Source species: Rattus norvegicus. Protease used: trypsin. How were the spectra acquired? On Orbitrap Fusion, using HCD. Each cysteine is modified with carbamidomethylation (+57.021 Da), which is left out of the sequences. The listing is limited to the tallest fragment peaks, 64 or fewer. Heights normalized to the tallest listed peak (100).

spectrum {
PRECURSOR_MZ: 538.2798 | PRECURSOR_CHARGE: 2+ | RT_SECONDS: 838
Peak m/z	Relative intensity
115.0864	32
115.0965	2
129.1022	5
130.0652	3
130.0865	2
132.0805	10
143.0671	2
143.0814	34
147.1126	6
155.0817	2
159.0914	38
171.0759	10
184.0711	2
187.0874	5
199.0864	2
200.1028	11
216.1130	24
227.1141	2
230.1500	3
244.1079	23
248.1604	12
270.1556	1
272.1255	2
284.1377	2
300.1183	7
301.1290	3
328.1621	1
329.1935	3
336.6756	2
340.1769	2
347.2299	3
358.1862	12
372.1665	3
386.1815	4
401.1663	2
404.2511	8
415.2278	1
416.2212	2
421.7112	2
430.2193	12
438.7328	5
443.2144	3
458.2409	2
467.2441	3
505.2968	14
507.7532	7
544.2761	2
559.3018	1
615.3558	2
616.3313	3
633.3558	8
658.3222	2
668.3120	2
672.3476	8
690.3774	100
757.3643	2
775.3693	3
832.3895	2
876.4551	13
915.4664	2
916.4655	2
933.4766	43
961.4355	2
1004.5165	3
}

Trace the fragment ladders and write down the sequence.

Precursor neutral mass is 1074.545 Da (m/z 538.2798, charge state 2+).

Reading the y ions from the C-terminus, with water plus a proton (19.018) as the start:
y1 147.1126: +128.0948 = K
y2 248.1604: +101.0478 = T
y3 347.2299: +99.0695 = V
y4 404.2511: +57.0212 = G
y5 505.2968: +101.0457 = T
y6 633.3558: +128.0590 = Q
y7 690.3774: +57.0216 = G
y8 876.4551: +186.0777 = W
y9 933.4766: +57.0215 = G
y10 1004.5165: +71.0399 = A
From the final y ion to the whole peptide (MH+): 71.04 = A

b fragments, read from the N-terminus, starting with one proton (1.007):
b2 143.0814: +142.0741 = a mass that would fit A + A
b3 200.1028: +57.0214 = G
b4 386.1815: +186.0787 = W

We match the spectrum to AAGWGQTGVTK, calculated mass 1074.546 Da.

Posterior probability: 99%
Fragment annotation: a2 = 115.0864, y1-H2O = 129.1022, y1-NH3 = 130.0865, b2 = 143.0814, y1 = 147.1126, imm. W = 159.0914, b3 = 200.1028, internal GW-CO = 216.1130, y2-H2O = 230.1500, internal GW = 244.1079, y2 = 248.1604, internal GWG = 301.1290, y3 = 347.2299, a4 = 358.1862, internal WGQ = 372.1665, b4 = 386.1815, y4 = 404.2511, y8-NH3^2+ = 430.2193, y8^2+ = 438.7328, y9-H2O^2+ = 458.2409, y9^2+ = 467.2441, y5 = 505.2968, y6-NH3 = 616.3313, y6 = 633.3558, y7 = 690.3774, y8 = 876.4551, y9-H2O = 915.4664, y9-H2O isotope = 916.4655, y9 = 933.4766, y10 = 1004.5165